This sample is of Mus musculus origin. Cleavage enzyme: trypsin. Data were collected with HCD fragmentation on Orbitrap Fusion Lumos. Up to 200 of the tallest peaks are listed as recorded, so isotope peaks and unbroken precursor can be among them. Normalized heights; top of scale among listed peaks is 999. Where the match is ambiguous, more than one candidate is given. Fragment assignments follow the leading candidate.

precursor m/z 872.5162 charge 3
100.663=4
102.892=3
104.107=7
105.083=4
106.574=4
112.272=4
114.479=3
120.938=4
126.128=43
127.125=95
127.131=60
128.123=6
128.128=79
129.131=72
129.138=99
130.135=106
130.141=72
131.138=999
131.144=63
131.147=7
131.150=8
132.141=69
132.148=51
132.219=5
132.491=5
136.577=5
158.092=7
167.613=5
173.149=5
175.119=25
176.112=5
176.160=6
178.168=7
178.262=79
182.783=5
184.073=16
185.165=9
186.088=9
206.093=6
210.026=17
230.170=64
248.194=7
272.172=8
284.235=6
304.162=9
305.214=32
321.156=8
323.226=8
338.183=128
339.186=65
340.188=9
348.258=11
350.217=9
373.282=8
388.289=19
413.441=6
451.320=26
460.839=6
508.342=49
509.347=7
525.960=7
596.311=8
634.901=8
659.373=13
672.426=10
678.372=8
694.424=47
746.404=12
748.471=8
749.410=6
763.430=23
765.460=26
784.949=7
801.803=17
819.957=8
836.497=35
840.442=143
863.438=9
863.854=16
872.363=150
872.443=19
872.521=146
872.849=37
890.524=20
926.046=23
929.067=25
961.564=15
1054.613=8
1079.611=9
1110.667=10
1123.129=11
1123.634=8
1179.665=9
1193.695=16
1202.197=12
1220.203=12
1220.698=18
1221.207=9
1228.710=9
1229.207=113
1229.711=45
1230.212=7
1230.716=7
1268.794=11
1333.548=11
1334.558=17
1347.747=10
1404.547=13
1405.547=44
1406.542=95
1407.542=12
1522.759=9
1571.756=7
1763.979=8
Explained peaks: 451.320 = y1 +K(tmtpro) | 508.342 = y2 +G | 694.424 = y3 +W | 765.460 = y4 +A | 836.497 = y5 +A | 1268.794 = y6 +K(tmtpro) | 634.901 = y6^2 | 748.471 = y8^2 +NI | 1202.197 = y14^2 | 801.803 = y14^3 | 1347.747 = b10 | 890.524 = b11^2 +K(tmtpro) | 926.046 = b12^2 +A | 961.564 = b13^2 +A | 1054.613 = b14^2 +W | 1193.695 = y14-NH3^2 | 185.165 = a2 | 872.521 = p^3 | 749.410 = internal-DK(tmtpro)SN | 305.214 = whole tag | 126.128 = tag reporter | 127.125 = tag reporter | 127.131 = tag reporter | 128.123 = tag reporter | 128.128 = tag reporter | 129.131 = tag reporter | 129.138 = tag reporter | 130.135 = tag reporter | 130.141 = tag reporter | 131.138 = tag reporter | 131.144 = tag reporter | 131.147 = tag reporter | 131.150 = tag reporter | 132.141 = tag reporter | 132.148 = tag reporter | 509.347 = y2 13C | 872.849 = p^3 13C
Rank 1: VLSGEDK(tmtpro)SNIK(tmtpro)AAWGK(tmtpro)
Confidence: confident
Modifications: a TMTpro tag on K7, a TMTpro tag on K11 and a TMTpro tag on K16
Calculated monoisotopic mass: 2614.5264 Da
Precursor mass error: +0.1 ppm
Bonds covered: 8 of 15
Observed mass: 2614.527 Da